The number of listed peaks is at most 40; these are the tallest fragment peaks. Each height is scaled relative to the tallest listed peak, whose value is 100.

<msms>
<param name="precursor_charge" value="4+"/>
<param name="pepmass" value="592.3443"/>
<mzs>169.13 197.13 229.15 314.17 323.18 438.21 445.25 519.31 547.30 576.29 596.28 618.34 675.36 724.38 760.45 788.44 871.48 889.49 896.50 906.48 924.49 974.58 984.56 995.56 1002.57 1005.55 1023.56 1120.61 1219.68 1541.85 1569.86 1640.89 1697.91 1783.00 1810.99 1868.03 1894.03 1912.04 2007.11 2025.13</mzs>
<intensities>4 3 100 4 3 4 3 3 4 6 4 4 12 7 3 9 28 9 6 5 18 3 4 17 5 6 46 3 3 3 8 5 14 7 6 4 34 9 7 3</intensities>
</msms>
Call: KGHDASKTVVPVVGGHAGITIIPL (prob. 99%)
Mods: none
Monoisotopic mass: 2365.3482 Da
Precursor error: -0.0 ppm
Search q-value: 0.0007
Organism: Caenorhabditis elegans
Stretches of unproven order: K1-H3, A5-S6, T8-V9, V13-H16, P23-L24
What each peak is:
int VP-CO	169.13
int VP	197.13
y2	229.15
b3	323.18
b4	438.21
int PVVGGH	547.30
b6	596.28
b7	724.38
a9	896.50
b9-H2O	906.48
b9	924.49
a10	995.56
b10-H2O	1005.55
b10	1023.56
b11	1120.61
b12	1219.68
a16	1541.85
b16	1569.86
b17	1640.89
b18	1697.91
a19	1783.00
b19	1810.99
b20-H2O	1894.03
b20	1912.04
b21-H2O	2007.11
b21	2025.13

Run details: The sample derives from Caenorhabditis elegans. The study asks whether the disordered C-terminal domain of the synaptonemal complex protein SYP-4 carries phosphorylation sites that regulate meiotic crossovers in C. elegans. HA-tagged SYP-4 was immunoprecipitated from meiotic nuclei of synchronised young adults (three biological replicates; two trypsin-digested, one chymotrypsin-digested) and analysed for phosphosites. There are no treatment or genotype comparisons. Sample details: strain: syp-4::ha(ie29); gfp::cosa-1(meIs8); genotype: HA-tagged SYP-4, GFP-tagged COSA-1; material: meiotic nuclei from germline; time: young adult (48 hours after L1); medium: peptone-enriched nematode growth medium with E. coli OP50; treatment: bait: anti-HA antibody (SYP-4::HA); extract: anti-HA immunoprecipitation, in-gel digestion. Digestion: chymotrypsin.